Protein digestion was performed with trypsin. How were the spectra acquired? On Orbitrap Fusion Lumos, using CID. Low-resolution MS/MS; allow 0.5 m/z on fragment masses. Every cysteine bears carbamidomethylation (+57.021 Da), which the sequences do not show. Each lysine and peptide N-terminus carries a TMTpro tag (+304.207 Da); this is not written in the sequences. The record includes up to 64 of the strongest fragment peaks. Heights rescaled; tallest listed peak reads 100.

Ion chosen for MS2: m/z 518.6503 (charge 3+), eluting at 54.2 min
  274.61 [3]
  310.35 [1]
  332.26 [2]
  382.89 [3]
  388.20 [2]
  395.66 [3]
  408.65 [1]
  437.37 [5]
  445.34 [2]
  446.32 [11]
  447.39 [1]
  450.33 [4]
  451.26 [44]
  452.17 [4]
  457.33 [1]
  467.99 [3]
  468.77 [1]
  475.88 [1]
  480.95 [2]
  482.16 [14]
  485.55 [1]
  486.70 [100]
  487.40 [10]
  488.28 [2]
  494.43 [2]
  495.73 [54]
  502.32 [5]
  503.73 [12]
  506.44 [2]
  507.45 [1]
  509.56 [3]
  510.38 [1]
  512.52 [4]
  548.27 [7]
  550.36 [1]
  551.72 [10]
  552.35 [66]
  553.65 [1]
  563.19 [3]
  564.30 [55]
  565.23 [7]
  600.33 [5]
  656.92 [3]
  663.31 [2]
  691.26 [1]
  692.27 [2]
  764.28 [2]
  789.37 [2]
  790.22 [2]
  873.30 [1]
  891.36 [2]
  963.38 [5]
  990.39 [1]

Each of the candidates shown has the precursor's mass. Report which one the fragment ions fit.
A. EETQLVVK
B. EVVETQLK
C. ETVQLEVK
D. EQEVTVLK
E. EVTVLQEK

D, EQEVTVLK.

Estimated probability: 98%
Fragment ions:
382.89  y4 2+
395.66  b4 2+
437.37  b5-H2O 2+
446.32  b5 2+
451.26  y1
452.17  y1 isotope
486.70  b6-H2O 2+
495.73  b6 2+
552.35  b7 2+
564.30  y2
565.23  y2 isotope